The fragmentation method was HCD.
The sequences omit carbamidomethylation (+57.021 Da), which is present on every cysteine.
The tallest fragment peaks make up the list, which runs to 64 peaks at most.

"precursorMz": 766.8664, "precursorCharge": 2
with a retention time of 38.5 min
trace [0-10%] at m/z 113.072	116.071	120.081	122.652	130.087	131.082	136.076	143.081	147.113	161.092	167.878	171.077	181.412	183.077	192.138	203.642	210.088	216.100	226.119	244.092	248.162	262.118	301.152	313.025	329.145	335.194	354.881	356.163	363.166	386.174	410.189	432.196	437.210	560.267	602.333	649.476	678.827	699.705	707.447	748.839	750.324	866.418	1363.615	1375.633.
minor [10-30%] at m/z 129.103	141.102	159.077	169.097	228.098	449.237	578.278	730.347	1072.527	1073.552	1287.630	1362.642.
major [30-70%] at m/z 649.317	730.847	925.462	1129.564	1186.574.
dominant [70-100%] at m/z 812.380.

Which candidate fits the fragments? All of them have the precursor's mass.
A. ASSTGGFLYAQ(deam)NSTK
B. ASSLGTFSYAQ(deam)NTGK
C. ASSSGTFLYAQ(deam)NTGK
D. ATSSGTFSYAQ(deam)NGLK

Selected: A, ASSTGGFLYAQ(deam)NSTK. b and y ion matches: 13 for A, 3 for B, 3 for C and 3 for D.

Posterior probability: 98%
Peak identities: 812.380: y7; 925.462: y8; 649.317: y6; 1186.574: y11; 1129.564: y10; 228.098: b3-H2O; 578.278: y5; 1072.527: y9; 449.237: y4; 1287.630: y12; 159.077: b2; 129.103: y1-H2O; 120.081: imm(F); 386.174: b5-H2O; 329.145: b4-H2O; 335.194: y3; 678.827: y13-H2O++; 248.162: y2; 216.100: TGG internal; 147.113: y1; 866.418: b9-H2O; 244.092: Q(deam)N internal; 131.082: a2; 130.087: y1-NH3; 560.267: y5-H2O; 363.166: TGGF internal; 262.118: GGF internal; 136.076: imm(Y)